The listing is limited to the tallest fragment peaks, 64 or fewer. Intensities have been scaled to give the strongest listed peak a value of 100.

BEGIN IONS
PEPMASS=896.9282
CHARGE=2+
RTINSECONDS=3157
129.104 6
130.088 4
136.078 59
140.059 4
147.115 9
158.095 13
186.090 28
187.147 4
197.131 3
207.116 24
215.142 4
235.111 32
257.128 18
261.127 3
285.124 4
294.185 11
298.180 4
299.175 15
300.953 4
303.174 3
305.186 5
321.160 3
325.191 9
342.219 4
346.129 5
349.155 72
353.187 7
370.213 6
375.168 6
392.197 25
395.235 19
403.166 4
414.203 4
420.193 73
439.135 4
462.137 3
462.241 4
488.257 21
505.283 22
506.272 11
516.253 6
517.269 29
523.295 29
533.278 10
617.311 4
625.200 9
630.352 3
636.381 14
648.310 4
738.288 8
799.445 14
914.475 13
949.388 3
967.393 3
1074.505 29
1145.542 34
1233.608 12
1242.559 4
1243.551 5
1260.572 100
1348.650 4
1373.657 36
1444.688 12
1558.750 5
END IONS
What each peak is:
147.115 → y(1)+
294.185 → y(2)+
395.235 → y(3)+
523.295 → y(4)+
636.381 → y(5)+
799.445 → y(6)+
914.475 → y(7)+
1074.505 → y(8)+
1145.542 → y(9)+
1260.572 → y(10)+
1373.657 → y(11)+
1444.688 → y(12)+
1558.750 → y(13)+
235.111 → b(2)+
349.155 → b(3)+
420.193 → b(4)+
533.278 → b(5)+
648.310 → b(6)+
129.104 → y(1)-H2O+
130.088 → y(1)-NH3+
505.283 → y(4)-H2O+
506.272 → y(4)-NH3+
1242.559 → y(10)-H2O+
1243.551 → y(10)-NH3+
403.166 → b(4)-NH3+
516.253 → b(5)-NH3+
207.116 → a(2)+
321.160 → a(3)+
392.197 → a(4)+
158.095 → int(AN-CO)
186.090 → int(AN)
257.128 → int(ANA)
299.175 → int(NAI)
370.213 → int(ANAI)
414.203 → int(NAID)
439.135 → int(C(cam)DY)
462.137 → int(DAC(cam)D)
136.078 → imm Y
First choice: YANAIDAC(cam)DYIQTFK
Assignment confidence: firm, 99%
Error: +15.6 ppm
Matched intensity: 82%
Cleavages seen: 13 of 14
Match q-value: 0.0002
Source protein: Glutamine synthetase (glnA, A0AAW9JX88)
Protein positions: 201-215
Species: Carnobacterium maltaromaticum
Residues the ladder does not order: Y1-A2

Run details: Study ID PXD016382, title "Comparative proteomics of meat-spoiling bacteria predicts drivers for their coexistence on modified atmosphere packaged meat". Digested with trypsin. The instrument in this experiment was Q Exactive HF-X; ions were fragmented by HCD.